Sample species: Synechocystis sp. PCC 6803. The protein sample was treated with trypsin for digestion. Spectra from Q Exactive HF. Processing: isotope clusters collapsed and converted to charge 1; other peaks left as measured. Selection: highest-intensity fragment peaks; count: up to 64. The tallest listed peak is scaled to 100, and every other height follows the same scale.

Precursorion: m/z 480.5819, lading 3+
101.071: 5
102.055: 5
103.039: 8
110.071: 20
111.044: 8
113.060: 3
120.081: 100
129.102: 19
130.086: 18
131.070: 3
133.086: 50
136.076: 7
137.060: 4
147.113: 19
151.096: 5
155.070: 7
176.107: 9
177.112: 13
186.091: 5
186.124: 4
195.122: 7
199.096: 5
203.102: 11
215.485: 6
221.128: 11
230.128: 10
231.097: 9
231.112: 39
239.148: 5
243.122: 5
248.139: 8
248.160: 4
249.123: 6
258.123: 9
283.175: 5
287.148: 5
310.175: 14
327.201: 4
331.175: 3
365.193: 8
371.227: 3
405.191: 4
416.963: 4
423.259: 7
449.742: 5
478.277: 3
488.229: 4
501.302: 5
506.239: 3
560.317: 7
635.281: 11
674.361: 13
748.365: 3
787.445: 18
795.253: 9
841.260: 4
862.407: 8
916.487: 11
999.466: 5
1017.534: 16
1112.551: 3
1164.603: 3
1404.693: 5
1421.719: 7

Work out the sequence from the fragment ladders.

For precursor m/z 480.5819 and charge 3+: neutral mass 1438.724 Da.

y-ion series, C-terminus onward, starting at 19.018 (water plus a proton):
y1 147.113: +128.095 = K
y2 310.175: +163.062 = Y
y3 423.259: +113.084 = L/I
y4 560.317: +137.058 = H
y5 674.361: +114.044 = N
y6 787.445: +113.084 = L/I
y7 916.487: +129.042 = E
y8 1017.534: +101.047 = T
y9 1164.603: +147.069 = F
From the final y ion to the full peptide (MH+): 275.13 = a gap, perhaps F + Q, or K + M(+15.99)

These singly charged ions give only part of the sequence: {275.13}FTELNHLYK. Read L as L or I.

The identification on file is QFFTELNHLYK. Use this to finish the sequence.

QF accounts for the 275.13 gap (calc. 275.127).
The whole peptide comes to 1438.725 Da, against 1438.724 measured.

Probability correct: 0.99
Peak identities: 120.08 (imm. F), 231.11 (int. FT-H2O), 110.07 (imm. H), 129.10 (y1-H2O), 147.11 (y1), 130.09 (y1-NH3), 787.45 (y6), 1017.53 (y8), 310.18 (y2), 674.36 (y5), 221.13 (int. FT-CO), 916.49 (y7), 203.10 (int. TE-CO), 635.28 (b5-H2O), 231.10 (int. TE), 258.12 (b2-H2O), 365.19 (int. LNH), 862.41 (b7-H2O), 248.14 (a2), 136.08 (imm. Y), 560.32 (y4), 423.26 (y3), 249.12 (int. FT), 102.06 (imm. E), 999.47 (b8-H2O), 101.07 (a1), 449.74 (y7-H2O 2+), 405.19 (b3-H2O), 1164.60 (y9), 748.37 (b6-H2O), 506.24 (b4-H2O), 478.28 (int. LNHL), 1112.55 (b9-H2O)